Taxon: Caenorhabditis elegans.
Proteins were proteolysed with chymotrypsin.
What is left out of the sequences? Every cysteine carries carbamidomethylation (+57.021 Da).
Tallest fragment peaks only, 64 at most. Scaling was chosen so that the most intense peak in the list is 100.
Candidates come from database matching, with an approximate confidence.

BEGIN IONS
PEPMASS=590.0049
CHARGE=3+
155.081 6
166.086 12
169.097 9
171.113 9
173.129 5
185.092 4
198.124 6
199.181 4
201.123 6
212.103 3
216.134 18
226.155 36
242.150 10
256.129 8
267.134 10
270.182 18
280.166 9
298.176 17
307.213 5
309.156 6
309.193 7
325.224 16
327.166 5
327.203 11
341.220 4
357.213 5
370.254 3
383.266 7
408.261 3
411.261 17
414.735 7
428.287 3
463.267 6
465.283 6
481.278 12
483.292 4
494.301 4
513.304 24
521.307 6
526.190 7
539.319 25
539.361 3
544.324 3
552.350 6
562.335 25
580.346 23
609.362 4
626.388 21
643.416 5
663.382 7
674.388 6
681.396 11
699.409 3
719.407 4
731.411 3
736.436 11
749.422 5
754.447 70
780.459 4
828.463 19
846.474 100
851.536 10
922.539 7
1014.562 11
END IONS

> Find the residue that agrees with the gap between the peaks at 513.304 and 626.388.
The step is 113.084; leucine or isoleucine (L/I) has residue mass 113.084 and matches it.

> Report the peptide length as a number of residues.
Length: 17 residues.

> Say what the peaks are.
y1: 166.086
y2: 267.134
y4: 494.301
y7: 749.422
y8: 846.474
y10: 1014.562
b2: 216.134
b5: 513.304
b6: 626.388
b7: 754.447
b9: 922.539
y6-H2O: 674.388
y7-H2O: 731.411
y8-H2O: 828.463
y8-H2O++: 414.735
y14-H2O++: 719.407
b2-H2O: 198.124
b6-NH3: 609.362
b7-H2O: 736.436
PG internal: 155.081
PA internal: 169.097
SI-CO internal: 173.129
PS internal: 185.092
SI internal: 201.123
KP internal: 226.155
LQ internal: 242.150
PGT internal: 256.129
PSI-H2O internal: 280.166
PSI internal: 298.176
TPK-H2O internal: 309.193
PKV internal: 325.224
APGT internal: 327.166
TPK internal: 327.203
PSIL internal: 411.261
PGTPK internal: 481.278
PSILQ internal: 539.319
PGTPKV internal: 580.346

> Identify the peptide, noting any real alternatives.
SKPSILQPAPGTPKVTF
Probability correct: 99%

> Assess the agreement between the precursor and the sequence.
The calculated m/z comes out at 590.0050, for an error of -0.1 ppm.

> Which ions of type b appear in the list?
b2, b5, b6, b7 and b9.

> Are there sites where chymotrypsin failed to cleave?
1, namely after L6.